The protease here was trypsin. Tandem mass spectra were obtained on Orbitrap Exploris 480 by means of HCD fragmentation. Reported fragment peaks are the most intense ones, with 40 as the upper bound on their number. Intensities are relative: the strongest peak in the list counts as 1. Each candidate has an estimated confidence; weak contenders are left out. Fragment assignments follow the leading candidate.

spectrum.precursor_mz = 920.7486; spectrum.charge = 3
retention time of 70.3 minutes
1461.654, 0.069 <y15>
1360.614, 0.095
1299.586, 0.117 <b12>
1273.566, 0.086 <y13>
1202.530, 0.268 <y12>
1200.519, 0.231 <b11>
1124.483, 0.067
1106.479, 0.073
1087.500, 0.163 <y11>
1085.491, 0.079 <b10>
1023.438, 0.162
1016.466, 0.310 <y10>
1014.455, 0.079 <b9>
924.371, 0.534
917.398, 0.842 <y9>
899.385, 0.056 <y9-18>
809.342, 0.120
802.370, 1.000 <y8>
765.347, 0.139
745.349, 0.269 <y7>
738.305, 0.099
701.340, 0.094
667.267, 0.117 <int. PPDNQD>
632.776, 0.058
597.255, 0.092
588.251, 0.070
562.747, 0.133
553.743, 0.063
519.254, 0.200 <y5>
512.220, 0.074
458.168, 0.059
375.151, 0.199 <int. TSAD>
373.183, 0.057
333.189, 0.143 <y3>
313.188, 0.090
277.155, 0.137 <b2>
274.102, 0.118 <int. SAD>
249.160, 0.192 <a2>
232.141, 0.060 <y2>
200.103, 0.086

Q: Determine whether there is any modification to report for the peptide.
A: No, nothing to report.

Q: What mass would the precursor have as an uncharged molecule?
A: 2759.224 Da, obtained as 3 × (m/z − 1.00728).

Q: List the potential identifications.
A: YLPPDNQDAADVTSADAVDGPEGETGR
Confidence in the match: 0.99

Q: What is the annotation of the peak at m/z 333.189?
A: The signal at m/z 333.189 corresponds to y3, namely the last 3 residues (TGR), charge 1+.

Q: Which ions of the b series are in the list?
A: b2, b9, b10, b11 and b12.

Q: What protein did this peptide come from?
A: Perilipin (692833, Q2F665), residues 151 to 177.